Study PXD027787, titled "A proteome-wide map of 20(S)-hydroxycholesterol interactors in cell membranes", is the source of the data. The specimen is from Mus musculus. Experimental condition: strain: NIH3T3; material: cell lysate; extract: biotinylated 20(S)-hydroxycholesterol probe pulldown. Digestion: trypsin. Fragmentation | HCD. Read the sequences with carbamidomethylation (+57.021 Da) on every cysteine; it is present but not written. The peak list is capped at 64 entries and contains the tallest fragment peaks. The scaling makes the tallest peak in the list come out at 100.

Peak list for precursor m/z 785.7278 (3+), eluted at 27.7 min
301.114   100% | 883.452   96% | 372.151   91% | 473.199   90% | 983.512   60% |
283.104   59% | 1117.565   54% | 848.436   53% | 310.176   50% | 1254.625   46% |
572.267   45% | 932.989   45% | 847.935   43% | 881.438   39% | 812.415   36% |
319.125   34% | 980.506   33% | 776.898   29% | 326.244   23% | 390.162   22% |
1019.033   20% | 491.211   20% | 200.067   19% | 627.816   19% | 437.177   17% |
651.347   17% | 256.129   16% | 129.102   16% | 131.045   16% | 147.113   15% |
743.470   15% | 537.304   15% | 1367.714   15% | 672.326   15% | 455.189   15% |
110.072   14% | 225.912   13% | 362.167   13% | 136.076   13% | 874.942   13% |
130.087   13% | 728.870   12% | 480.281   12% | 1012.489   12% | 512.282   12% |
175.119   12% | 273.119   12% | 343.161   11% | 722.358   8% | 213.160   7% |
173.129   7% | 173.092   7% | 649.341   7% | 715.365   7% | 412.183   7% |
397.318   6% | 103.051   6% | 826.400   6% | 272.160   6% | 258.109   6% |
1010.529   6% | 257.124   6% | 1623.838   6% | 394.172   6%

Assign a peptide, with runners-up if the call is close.
[Carbamyl]-SSTATVAAAGQIHHVTENGGLYK
Assignment confidence: fairly high
Alternatives: none close

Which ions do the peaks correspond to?
147.113 -> y1 +K | 310.176 -> y2 +Y | 480.281 -> y4 +GL | 537.304 -> y5 +G | 651.347 -> y6 +N | 881.438 -> y8 +TE | 980.506 -> y9 +V | 1117.565 -> y10 +H | 1254.625 -> y11 +H | 627.816 -> y11^2+ | 1367.714 -> y12 +I | 776.898 -> y14^2+ +GQ | 1623.838 -> y15 +A | 812.415 -> y15^2+ | 847.935 -> y16^2+ +A | 883.452 -> y17^2+ +A | 932.989 -> y18^2+ +V | 983.512 -> y19^2+ +T | 1019.033 -> y20^2+ +A | 131.045 -> b1 +[Carbamyl]-S | 319.125 -> b3 +ST | 390.162 -> b4 +A | 491.211 -> b5 +T | 129.102 -> y1-H2O | 130.087 -> y1-NH3 | 874.942 -> y17-NH3^2+ | 200.067 -> b2-H2O | 301.114 -> b3-H2O | 372.151 -> b4-H2O | 473.199 -> b5-H2O | 572.267 -> b6-H2O | 728.870 -> b15-H2O^2+ | 103.051 -> a1 | 362.167 -> a4 | 173.092 -> TA internal | 257.124 -> AGQ internal | 272.160 -> ATV internal | 110.072 -> imm(H) | 136.076 -> imm(Y) | 848.436 -> y16^2+ 13C